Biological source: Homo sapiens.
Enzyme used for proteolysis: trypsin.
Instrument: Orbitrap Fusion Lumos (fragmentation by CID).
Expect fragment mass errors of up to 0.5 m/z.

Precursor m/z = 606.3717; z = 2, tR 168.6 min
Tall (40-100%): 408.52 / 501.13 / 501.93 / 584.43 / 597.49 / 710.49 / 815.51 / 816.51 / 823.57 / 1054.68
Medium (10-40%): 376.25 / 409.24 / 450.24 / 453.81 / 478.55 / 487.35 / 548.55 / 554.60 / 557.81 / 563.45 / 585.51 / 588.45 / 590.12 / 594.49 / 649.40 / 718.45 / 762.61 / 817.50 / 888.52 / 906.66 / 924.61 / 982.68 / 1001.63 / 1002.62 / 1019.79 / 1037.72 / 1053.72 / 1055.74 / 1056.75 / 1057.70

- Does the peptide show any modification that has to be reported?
  Yes. Reportable: a TMT 6/10/11-plex tag on the N-terminus.

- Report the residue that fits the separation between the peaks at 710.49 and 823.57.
  A difference of 113.08 is observed; it matches leucine or isoleucine (L/I), residue mass 113.08.

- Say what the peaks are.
  450.24 → b2+
563.45 → b3+
597.49 → p-H2O++
649.40 → y5+
710.49 → b4+
762.61 → y6+
823.57 → b5+
906.66 → b6-H2O+
924.61 → b6+
1037.72 → b7+

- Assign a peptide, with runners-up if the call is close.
  - (+229.16)-GYIFLTLR	99%

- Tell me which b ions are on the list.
  b2, b3, b4, b5, b6 and b7.

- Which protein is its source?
  E3 ubiquitin-protein ligase TRIM56 (TRIM56, Q9BRZ2), residues 690 to 697.

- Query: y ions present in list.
  y5 and y6.